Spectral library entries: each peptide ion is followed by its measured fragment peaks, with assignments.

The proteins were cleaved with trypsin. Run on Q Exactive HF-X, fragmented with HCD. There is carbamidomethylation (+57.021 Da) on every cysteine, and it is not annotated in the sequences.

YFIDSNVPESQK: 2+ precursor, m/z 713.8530
110.073 9
120.083 10 imm F
129.104 6 y1-H2O
136.078 25 imm Y
147.115 7 y1
243.112 9
260.201 13
276.170 5
280.170 10
283.148 45 a2
298.180 16
306.164 5
311.143 26 b2
362.209 5 y3
373.286 7
383.271 10
397.189 6
398.189 6
411.266 16
426.277 7
436.262 16
454.273 27
457.250 4
468.286 8
522.276 6
539.365 13
549.349 5
557.375 100
567.360 21
583.782 10
588.307 38 y5
696.343 6
888.455 8 y8
928.422 4
929.425 8
1003.482 17 y9
1028.494 6
1029.498 8
1113.592 9
1116.568 14 y10
Confidence in the match: 90%

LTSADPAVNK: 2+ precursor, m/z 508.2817
101.073 32
110.073 19
127.089 39
129.104 41 y1-H2O
136.078 15
142.125 29
145.100 17
152.109 17
155.084 26
157.136 94
175.122 18
185.131 47
187.147 68 a2
197.132 18 b2-H2O
201.126 15
215.142 42 b2
261.160 29 y2
278.139 31
293.673 18
322.165 14
343.214 24
351.188 21
370.693 69
406.703 22
415.706 20
431.241 17
433.729 16
444.226 15
471.309 32
528.322 100 y5
586.346 27
587.336 21
643.330 73
701.369 42
714.393 19 y7
732.401 20
740.381 37
801.423 66 y8
830.412 48
902.475 23 y9
Confidence in the match: 99%

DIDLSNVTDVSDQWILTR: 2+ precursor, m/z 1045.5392
111.046 10
113.062 5
117.093 6
125.062 5
131.072 12
133.088 100
155.072 18
173.084 6
175.099 8
175.122 9 y1
177.115 31
199.099 5
201.127 20 a2
221.142 5
229.122 18 b2
272.176 26
276.171 13 y2
316.154 5 a3
344.150 51 b3
389.256 26 y3
429.241 5 a4
457.235 12 b4
502.342 11 y4
526.257 4 b5-H2O
529.269 8
544.268 8 b5
640.302 6 b6-H2O
688.424 8 y5
740.357 6 b7-NH3
757.384 17 b7
816.485 10 y6
931.514 8 y7
946.510 4
1018.546 37 y8
1117.615 14 y9
1232.643 19 y10
1333.694 54 y11
1432.762 10 y12
1546.807 9 y13
1633.838 11 y14
Confidence in the match: 99%

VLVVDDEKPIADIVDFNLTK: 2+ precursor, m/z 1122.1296
124.677 7
124.732 11
129.104 27 y1-H2O
147.115 9 y1
185.167 21 a2
213.163 75 b2
248.164 26 y2
267.210 9
312.232 68 b3
314.176 8 internal VVD
361.250 15 y3
383.307 8 a4
411.302 16 b4
429.204 10 internal VVDD
459.178 22 internal VDDE
475.294 18 y4
526.330 11 b5
558.248 11
587.275 10
622.365 36 y5
641.359 16 b6
671.334 20
737.393 21 y6
770.402 19 b7
836.463 12 y7
859.461 7 y15++
898.501 15 b8
949.547 14 y8
966.517 12 y17++
967.018 16 y17++ 13C
1016.052 11 y18++
1064.575 11 y9
1113.620 17 precursor-NH3++
1135.616 13 y10
1294.708 10 b12
1345.755 100 y12
1473.852 11 y13
1474.852 12 y13 13C
1621.889 10 b15
1832.972 7
Confidence in the match: 99%

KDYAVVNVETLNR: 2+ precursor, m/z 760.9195
129.104 25
147.115 7
155.084 11
195.079 8
212.106 81
226.122 8 b2-H2O
229.122 8
244.133 16 b2
251.118 8
252.100 13
268.169 8
269.128 85
307.148 38
337.191 12
342.207 19
354.218 25
365.186 10
382.214 17
407.197 8 b3
420.234 11
478.236 11 b4
503.300 7 y4
533.319 12
549.312 7 y10-NH3++
569.284 8
569.784 16
577.307 16 b5
632.356 10
669.296 8
676.377 10 b6
752.410 11 precursor-NH3++
845.462 28 y7
944.530 41 y8
1043.599 22 y9
1114.635 13 y10
1136.560 11
1137.561 45
1138.560 100
1277.706 13 y11
1392.732 13 y12
Confidence in the match: 99%

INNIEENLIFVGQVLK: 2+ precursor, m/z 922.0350
120.083 11 imm F
147.115 13 y1
183.151 11
185.131 11
200.142 21 a2
228.138 72 b2
229.097 20 internal NN
233.168 14 internal IF-CO
260.200 15 y2
261.163 13 internal IF
285.160 12 internal VGQ
286.142 15
300.159 31
300.931 16
325.155 14 b3-NH3
326.176 17
342.182 100 b3
357.181 21 internal NIE
371.240 17
399.226 11
425.245 18
427.273 23 a4
455.269 16 b4
470.267 12 internal ENLI
544.353 62 y5
643.424 28 y6
790.493 65 y7
810.372 11 b7-NH3
876.435 14
903.580 43 y8
1016.663 18 y9
1062.499 22
1130.714 26 y10
1131.700 11
1144.644 53
1161.566 24
1215.684 17
1259.753 28 y11
1260.664 18
1388.797 60 y12
Confidence in the match: 99%